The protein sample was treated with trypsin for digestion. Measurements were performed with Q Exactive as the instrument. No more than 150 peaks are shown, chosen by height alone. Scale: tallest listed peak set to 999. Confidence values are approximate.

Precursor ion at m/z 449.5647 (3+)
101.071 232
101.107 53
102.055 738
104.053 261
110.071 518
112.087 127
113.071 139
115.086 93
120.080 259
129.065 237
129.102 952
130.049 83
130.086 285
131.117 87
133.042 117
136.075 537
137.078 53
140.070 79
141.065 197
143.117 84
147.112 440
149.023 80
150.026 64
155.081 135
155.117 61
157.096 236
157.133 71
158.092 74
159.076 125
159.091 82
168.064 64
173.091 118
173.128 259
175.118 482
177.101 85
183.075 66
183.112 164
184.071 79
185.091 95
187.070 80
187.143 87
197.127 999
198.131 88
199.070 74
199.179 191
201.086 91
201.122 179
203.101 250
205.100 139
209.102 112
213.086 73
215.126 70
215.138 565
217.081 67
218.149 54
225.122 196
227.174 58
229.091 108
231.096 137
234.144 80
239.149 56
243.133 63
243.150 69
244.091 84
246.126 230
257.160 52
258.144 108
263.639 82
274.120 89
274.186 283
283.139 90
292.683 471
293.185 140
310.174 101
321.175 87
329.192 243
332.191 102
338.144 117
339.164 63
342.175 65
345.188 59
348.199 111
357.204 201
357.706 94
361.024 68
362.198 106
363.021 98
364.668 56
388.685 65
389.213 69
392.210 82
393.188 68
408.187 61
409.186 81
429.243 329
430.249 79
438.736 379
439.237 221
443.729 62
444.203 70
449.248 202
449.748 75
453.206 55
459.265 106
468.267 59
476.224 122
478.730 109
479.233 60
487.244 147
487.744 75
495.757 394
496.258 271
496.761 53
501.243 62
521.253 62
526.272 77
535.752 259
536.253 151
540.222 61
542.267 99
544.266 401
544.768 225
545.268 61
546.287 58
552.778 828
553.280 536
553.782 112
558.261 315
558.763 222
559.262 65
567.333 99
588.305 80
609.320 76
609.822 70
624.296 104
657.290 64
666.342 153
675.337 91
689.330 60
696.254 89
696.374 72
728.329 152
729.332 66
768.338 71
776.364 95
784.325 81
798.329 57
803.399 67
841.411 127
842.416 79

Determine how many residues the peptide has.
Number of residues: 11.

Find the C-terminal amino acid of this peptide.
Arginine, i.e. R.

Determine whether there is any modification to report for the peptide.
Negative.

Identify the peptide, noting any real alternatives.
  ELNNYEVRPGR, firm

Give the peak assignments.
mz,ion
175.12,y1 +R
329.19,y3 +PG
243.15,y4++ +R
292.68,y5++ +V
357.20,y6++ +E
438.74,y7++ +Y
495.76,y8++ +N
552.78,y9++ +N
609.32,y10++ +L
243.13,b2 +EL
158.09,y1-NH3
468.27,y4-NH3
567.33,y5-NH3
696.37,y6-NH3
348.20,y6-H2O++
487.24,y8-NH3++
544.27,y9-NH3++
225.12,b2-H2O
339.16,b3-H2O
453.21,b4-H2O
102.06,a1
215.14,a2
342.18,LNN internal
112.09,immonium R-NH3
136.08,immonium Y
137.08,immonium Y 13C
293.19,y5++ 13C
357.71,y6++ 13C
439.24,y7++ 13C
487.74,y8-NH3++ 13C
496.26,y8++ 13C
496.76,y8++ 13C2
544.77,y9-NH3++ 13C
545.27,y9-NH3++ 13C2
553.28,y9++ 13C
553.78,y9++ 13C2
609.82,y10++ 13C

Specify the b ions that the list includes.
b2.

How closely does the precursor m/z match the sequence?
Compared with the calculated m/z (449.5652), the error amounts to -1.2 ppm.

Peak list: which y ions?
y1, y3, y4, y5, y6, y7, y8, y9 and y10.

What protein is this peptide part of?
RNA-binding protein 47 (RBM47, A0A671X9A6), residues 143 to 153.